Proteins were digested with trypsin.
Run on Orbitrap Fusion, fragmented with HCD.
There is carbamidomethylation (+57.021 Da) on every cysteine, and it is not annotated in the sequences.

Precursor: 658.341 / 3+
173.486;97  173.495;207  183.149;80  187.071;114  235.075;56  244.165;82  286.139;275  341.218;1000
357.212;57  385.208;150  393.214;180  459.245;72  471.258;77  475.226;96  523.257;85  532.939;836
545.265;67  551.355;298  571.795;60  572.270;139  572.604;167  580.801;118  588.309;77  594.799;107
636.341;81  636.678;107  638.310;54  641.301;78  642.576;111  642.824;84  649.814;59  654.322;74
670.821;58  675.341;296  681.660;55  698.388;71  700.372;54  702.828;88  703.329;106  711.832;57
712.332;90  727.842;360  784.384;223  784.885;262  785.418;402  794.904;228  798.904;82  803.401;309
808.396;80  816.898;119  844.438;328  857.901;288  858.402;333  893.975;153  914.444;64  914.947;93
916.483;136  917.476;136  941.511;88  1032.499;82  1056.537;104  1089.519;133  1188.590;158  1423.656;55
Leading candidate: ADVVW(kyn)KDVDGVSM(ox)PIPPK
Probability: 85%
Competing matches: none close
Theoretical neutral mass: 1971.9976 Da | Share of listed intensity explained: 48% | Observed mass: 1972.001 Da | Residues whose order the peaks leave open: A1-D2, W5-V8, P14-I15, P17-K18
Fragment ions:
187.071  b2
235.075  internal SM(ox)
244.165  y2
286.139  b3
341.218  y3
357.212  a4
385.208  b4
393.214  y7++
471.258  y9++
545.265  b10++
551.355  y5
594.799  b11++
638.310  b12++
698.388  y6
702.828  b13-H2O++
703.329  b13-H2O++ iso1
711.832  b13++
712.332  b13++ iso1
785.418  y7
794.904  y14++
816.898  b15++
844.438  y15++
893.975  y16++
917.476  b8
941.511  y9
1032.499  b9
1056.537  y10
1089.519  b10
1188.590  b11